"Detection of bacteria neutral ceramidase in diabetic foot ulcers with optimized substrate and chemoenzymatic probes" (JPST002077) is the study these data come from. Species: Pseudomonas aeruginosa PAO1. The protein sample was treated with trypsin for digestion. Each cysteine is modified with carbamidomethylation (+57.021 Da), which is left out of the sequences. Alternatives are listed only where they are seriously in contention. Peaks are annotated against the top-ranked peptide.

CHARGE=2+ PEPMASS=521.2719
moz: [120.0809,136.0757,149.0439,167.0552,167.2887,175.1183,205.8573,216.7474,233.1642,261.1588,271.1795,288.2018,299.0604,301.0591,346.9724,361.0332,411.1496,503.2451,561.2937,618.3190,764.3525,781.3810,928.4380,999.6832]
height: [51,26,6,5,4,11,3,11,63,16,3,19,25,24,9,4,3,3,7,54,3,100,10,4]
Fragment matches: F immonium (120.0809); Y immonium (136.0757); y1 (175.1183); a2 (233.1642); b2 (261.1588); y2 (288.2018); y5 (561.2937); y6 (618.3190); y7-NH3 (764.3525); y7 (781.3810)
Best match: LFYGSGELR (prob. 99%)
Modified residues: none
Chemical formula: C48H72N12O14
Monoisotopic mass: 1040.5291 Da
Bonds covered: 5 of 8
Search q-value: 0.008
Neutral mass: 1040.529 Da
Order not shown by the fragments: L1-F2, S5-E7